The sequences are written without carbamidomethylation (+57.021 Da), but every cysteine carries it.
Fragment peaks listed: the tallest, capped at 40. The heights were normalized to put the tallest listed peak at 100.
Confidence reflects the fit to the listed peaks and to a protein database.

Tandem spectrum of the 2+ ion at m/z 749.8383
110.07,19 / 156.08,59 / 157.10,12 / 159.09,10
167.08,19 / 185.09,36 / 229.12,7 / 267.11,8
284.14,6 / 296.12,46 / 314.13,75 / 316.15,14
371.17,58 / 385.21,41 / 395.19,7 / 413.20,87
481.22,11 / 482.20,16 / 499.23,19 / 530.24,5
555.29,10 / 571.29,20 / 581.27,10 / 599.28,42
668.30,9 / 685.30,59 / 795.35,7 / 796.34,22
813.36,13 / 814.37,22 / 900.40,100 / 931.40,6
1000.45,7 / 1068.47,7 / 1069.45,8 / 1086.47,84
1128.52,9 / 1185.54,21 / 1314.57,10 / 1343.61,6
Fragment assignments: H immonium (110.07); y1+ (156.08); a2+ (157.10); W immonium (159.09); b2-H2O+ (167.08); b2+ (185.09); int. EV (229.12); y2-NH3+ (267.11); y2+ (284.14); b3-H2O+ (296.12); b3+ (314.13); int. SEV (316.15); y3+ (371.17); a4+ (385.21); b4-H2O+ (395.19); b4+ (413.20); y4-H2O+ (481.22); y4-NH3+ (482.20); y4+ (499.23); int. SQWQ (530.24); a5+ (571.29); b5-H2O+ (581.27); b5+ (599.28); b6-H2O+ (668.30); y5+ (685.30); y6-H2O+ (795.35); y6-NH3+ (796.34); y6+ (813.36); b7+ (814.37); y7+ (900.40); b8+ (1000.45); y8-H2O+ (1068.47); y8-NH3+ (1069.45); y8+ (1086.47); b9+ (1128.52); y9+ (1185.54); b11+ (1343.61)
Best hit: PSEVWSQWQSQH (0.99)
Modifications: none
Elemental formula: C67H91N19O21
Calculated monoisotopic mass: 1497.6637 Da
Share of listed intensity explained: 97%
Backbone bonds with an ion: 10 of 11
Protein: Aryl hydrocarbon receptor nuclear translocator 2 (ARNT2, Q9HBZ2)

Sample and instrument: The sample material stems from Homo sapiens. Dissociation method: HCD.